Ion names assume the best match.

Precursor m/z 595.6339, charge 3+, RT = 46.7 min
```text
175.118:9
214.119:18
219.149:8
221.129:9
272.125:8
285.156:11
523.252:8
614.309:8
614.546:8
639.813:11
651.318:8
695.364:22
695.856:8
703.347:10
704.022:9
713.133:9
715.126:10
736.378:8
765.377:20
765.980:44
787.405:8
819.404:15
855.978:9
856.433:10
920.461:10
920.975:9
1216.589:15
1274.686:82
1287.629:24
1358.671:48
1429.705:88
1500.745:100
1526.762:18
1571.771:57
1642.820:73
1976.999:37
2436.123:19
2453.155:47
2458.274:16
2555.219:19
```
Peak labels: 175.118 y1 +R; 1216.589 y11; 1287.629 y12 +A; 1358.671 y13 +A; 1429.705 y14 +A; 1500.745 y15 +A; 1571.771 y16 +A; 1642.820 y17 +A; 214.119 b3 +AAA; 285.156 b4 +A; 856.433 y7-H2O; 272.125 internal AAE
Peptide matches:
1. AAAAAAAAAEAAAEIDRDR (strong)
Modified residues: none | Chemical formula: C72H121N25O28 | Precursor mass error: -0.8 ppm | Matched intensity: 48% | Bonds covered: 8 of 18 | From protein: Methylcytosine dioxygenase TET (Tet, M9NEY8) | Position in protein: 1301-1319 | Neutral mass: 1783.880 Da

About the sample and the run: Biological source: Drosophila melanogaster. The sample: strain: S2 cells; material: nuclear extract; extract: immunoprecipitation eluate. The proteins had been digested by trypsin. Tandem mass spectra were obtained on Orbitrap Fusion Lumos.